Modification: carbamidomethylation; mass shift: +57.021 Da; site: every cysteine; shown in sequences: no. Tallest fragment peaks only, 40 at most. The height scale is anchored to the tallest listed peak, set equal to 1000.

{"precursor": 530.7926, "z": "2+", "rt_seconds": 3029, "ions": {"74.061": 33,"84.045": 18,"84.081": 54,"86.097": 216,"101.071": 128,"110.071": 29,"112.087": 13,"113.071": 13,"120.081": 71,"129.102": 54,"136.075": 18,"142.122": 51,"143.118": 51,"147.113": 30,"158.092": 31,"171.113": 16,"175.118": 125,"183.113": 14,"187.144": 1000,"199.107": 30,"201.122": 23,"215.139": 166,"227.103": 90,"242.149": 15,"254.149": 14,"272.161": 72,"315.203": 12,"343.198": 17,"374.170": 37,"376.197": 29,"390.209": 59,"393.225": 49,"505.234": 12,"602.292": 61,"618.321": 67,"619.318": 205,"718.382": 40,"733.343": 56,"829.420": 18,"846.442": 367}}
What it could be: no confident match
Neutral mass: 1059.571 Da

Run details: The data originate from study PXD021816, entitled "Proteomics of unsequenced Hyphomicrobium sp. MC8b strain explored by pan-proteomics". This sample is of Hyphomicrobium sp. MC8b origin. Recorded for this sample: strain: MC8b; material: cells; medium: mineral minimal medium; time: exponential phase; genome: PRJEB40967. Digestion enzyme: trypsin. Spectra from Q Exactive HF.